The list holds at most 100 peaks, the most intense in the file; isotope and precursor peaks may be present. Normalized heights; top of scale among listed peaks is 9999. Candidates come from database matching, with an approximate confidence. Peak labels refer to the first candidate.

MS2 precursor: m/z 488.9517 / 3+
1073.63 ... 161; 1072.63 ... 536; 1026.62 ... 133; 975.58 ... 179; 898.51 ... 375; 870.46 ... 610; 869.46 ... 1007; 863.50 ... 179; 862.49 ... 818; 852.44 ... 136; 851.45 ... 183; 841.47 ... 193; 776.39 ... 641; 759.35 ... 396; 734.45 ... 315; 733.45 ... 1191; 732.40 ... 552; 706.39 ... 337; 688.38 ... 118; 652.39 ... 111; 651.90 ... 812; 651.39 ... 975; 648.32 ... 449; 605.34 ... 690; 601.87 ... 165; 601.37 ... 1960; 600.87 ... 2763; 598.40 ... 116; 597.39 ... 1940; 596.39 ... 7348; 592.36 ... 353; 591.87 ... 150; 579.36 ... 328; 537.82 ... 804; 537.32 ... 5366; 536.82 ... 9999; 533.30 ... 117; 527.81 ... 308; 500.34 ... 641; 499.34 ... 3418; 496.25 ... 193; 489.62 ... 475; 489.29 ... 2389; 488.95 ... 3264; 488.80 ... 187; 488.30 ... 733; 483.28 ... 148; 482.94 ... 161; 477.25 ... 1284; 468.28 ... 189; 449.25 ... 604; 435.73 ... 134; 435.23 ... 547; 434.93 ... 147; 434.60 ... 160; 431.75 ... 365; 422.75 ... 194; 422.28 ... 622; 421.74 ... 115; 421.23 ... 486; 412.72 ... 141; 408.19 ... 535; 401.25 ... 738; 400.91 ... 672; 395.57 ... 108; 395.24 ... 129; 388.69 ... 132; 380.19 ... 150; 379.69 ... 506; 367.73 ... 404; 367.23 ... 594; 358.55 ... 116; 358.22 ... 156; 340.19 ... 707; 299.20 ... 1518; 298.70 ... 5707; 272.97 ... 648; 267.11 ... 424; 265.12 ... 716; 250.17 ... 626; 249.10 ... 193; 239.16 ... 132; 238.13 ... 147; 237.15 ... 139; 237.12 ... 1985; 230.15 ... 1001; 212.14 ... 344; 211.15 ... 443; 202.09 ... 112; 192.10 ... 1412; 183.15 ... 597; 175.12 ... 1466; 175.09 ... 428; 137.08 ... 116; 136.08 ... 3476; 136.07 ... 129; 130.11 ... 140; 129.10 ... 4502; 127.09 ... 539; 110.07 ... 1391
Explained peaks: 110.07 is imm. H, 136.08 is imm. Y, 137.08 is imm. Y 13C, 175.12 is y1, 183.15 is internal-PL-28, 211.15 is internal-PL, 212.14 is internal-TK-18, 230.15 is internal-TK, 237.12 is a2, 238.13 is a2 13C, 249.10 is internal-EH-18, 250.17 is y4^2, 265.12 is b2, 267.11 is internal-EH, 298.70 is y5^2, 299.20 is y5^2 13C, 340.19 is internal-PLE, 367.23 is y6^2, 367.73 is y6^2 13C, 380.19 is internal-LEH, 400.91 is y10^3, 401.25 is y10^3 13C, 422.28 is internal-PPVK, 422.75 is y7-18^2, 431.75 is y7^2, 434.60 is y11^3, 434.93 is y11^3 13C, 435.23 is b7^2, 435.73 is b7^2 13C, 468.28 is internal-KPLE, 477.25 is internal-PLEH, 482.94 is precursor-18^3, 483.28 is precursor-18^3 13C, 488.95 is precursor^3, 489.29 is precursor^3 13C, 489.62 is precursor^3 13C2, 499.34 is y4, 500.34 is y4 13C, 527.81 is y9-18^2, 536.82 is y9^2, 537.32 is y9^2 13C, 537.82 is y9^2 13C2, 579.36 is y5-17, 591.87 is y10-18^2, 592.36 is y10-17^2, 596.39 is y5, 597.39 is y5 13C, 598.40 is y5 13C2, 600.87 is y10^2, 601.37 is y10^2 13C, 601.87 is y10^2 13C2, 651.39 is y11^2, 651.90 is y11^2 13C, 732.40 is b6, 733.45 is y6, 734.45 is y6 13C, 841.47 is a7, 851.45 is b7-18, 852.44 is b7-18 13C, 862.49 is y7, 863.50 is y7 13C, 869.46 is b7, 870.46 is b7 13C, 975.58 is y8, 1072.63 is y9
Peptide: YTKPLEHPPVKR, probability 99%
Modifications: none
Formula: C68H109N19O17
Matched intensity: 83%
Source protein: tRNA-splicing endonuclease subunit Sen2 (TSEN2, Q8NCE0)
Residues: 132-143
Species: Homo sapiens
Order not fixed by the main ion series: P9-K11

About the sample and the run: The sample originates from Homo sapiens. Ion dissociation was performed by HCD.